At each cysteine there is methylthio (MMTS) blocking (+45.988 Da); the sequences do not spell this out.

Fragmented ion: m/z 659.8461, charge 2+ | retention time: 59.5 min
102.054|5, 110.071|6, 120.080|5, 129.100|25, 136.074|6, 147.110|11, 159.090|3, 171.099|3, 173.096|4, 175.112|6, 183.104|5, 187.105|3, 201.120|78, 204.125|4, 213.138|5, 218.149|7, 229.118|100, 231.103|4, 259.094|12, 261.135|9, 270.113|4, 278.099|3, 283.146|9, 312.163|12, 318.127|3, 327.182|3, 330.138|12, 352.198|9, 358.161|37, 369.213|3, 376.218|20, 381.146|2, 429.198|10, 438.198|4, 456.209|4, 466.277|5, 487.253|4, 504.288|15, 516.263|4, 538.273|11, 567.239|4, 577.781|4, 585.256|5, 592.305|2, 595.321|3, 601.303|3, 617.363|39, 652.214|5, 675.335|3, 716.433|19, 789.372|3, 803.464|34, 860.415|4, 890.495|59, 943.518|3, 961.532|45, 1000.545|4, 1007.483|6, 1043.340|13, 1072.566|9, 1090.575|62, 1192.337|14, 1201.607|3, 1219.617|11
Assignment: VEEASSVLQSAAK
Assignment confidence: 99%
Alternative assignments: nothing close
Modifications: none | Chemical formula: C55H95N15O22 | Precursor mass error: +0.0 ppm | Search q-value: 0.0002 | Protein: Polyadenylate-binding protein (HPBE_LOCUS10445, A0A3P7YBD5) | Location: 522-534 | Organism: Heligmosomoides polygyrus | Residues whose order the peaks leave open: L8-Q9, S10-A11, A12-K13
Peak annotations:
mz,ion
229.118,b2
1090.575,y11
890.495,y9
961.532,y10
617.363,y6
358.161,b3
803.464,y8
376.218,y4
716.433,y7
259.094,int EE
1219.617,y12
429.198,b4
1072.566,y11-H2O
218.149,y2
102.054,imm. E
585.256,b6-H2O
487.253,y5-NH3
601.303,y12-H2O++
1201.607,y12-H2O
943.518,y10-H2O

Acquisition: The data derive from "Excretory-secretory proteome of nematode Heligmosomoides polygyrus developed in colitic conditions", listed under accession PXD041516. Material from Heligmosomoides polygyrus bakeri was analysed. Sample details: material: excretory-secretory products; time: L4 stage (6 days post infection). The proteins underwent trypsin digestion. What were the spectra measured on? LTQ Orbitrap Elite.